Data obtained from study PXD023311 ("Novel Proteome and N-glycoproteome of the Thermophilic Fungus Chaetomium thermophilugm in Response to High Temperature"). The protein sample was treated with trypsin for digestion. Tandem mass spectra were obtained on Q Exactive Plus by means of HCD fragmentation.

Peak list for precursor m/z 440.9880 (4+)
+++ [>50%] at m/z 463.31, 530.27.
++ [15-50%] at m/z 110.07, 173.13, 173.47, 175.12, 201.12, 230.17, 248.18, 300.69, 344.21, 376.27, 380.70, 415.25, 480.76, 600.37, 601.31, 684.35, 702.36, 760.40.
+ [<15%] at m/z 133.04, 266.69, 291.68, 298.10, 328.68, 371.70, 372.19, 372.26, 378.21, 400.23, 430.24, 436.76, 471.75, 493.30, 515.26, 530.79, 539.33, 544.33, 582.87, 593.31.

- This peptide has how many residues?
  It has 12 residues.

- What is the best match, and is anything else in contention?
  [+229.1629]-NADATVTVC[+57.0215]HSK[+229.1629]
Reliability: 99%
Also possible: n/a

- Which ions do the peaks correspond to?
  530.27: b3, 463.31: y2, 601.31: b4, 480.76: y6^2, 600.37: y3, 230.17: whole tag, 380.70: y4^2, 173.13: internal-TV-CO, 415.25: b2, 760.40: y4, 376.27: y1, 684.35: b5-H2O, 110.07: imm H, 344.21: b1, 300.69: y3^2, 702.36: b5, 201.12: internal-TV, 430.24: y5^2, 133.04: imm C(cam), 298.10: internal-C[+57.0215]H, 371.70: y4-H2O^2, 372.19: y4-NH3^2, 291.68: y3-H2O^2, 471.75: y6-H2O^2